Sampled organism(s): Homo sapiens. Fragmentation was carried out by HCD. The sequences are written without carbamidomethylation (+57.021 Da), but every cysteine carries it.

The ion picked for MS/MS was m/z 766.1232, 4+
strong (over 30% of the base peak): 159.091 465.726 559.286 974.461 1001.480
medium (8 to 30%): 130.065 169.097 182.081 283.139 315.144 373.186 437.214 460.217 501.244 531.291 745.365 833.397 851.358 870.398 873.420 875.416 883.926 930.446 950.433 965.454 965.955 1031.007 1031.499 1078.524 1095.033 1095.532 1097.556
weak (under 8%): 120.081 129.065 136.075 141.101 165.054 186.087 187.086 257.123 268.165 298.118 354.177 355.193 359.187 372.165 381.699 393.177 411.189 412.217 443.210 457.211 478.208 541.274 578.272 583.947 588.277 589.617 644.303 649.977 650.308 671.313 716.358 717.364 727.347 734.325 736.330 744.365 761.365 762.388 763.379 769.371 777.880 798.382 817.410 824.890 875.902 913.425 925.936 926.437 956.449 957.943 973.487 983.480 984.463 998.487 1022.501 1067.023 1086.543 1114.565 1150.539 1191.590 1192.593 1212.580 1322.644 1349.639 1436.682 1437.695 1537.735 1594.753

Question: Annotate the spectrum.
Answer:
mz,ion
182.08,y1
411.19,y3
870.40,y7
998.49,y8
1097.56,y9
1212.58,y10
1349.64,y11
1436.68,y12
1537.74,y13
769.37,y13²⁺
1594.75,y14
833.40,y15²⁺
925.94,y17²⁺
974.46,y18²⁺
649.98,y18³⁺
1031.01,y19²⁺
1095.03,y21²⁺
169.10,b2
268.17,b3
355.19,b4
412.22,b5
559.29,b6
745.37,b7
873.42,b8
930.45,b9
1001.48,b10
1114.57,b11
393.18,y3-H2O
824.89,y15-NH3²⁺
965.45,y18-H2O²⁺
965.96,y18-NH3²⁺
1022.50,y19-NH3²⁺
1150.54,y22-NH3²⁺
541.27,b6-H2O
727.35,b7-H2O
913.43,b9-NH3
983.48,b10-H2O
984.46,b10-NH3
141.10,a2
531.29,a6
973.49,a10
129.07,int. GA
186.09,int. QG
257.12,int. QQ
283.14,int. PGQ
315.14,int. WQ
354.18,int. PGQA
372.17,int. WQG
460.22,int. PFSQ
478.21,int. SGFW
588.28,int. PFSQQ
120.08,imm F
136.08,imm Y
159.09,imm W
650.31,y18³⁺ isotope
926.44,y17²⁺ isotope
1095.53,y21²⁺ isotope
1437.70,y12 isotope

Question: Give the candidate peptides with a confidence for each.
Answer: PAVSGFWQGALPGQAGTSHDVKPFSQQTY - 99%

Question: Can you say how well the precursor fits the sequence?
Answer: theoretical_mz=766.1255; error=-3.0 ppm.

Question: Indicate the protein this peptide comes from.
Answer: Transcriptional enhancer factor TEF-3 (TEAD4, Q15561), residues 157 to 185.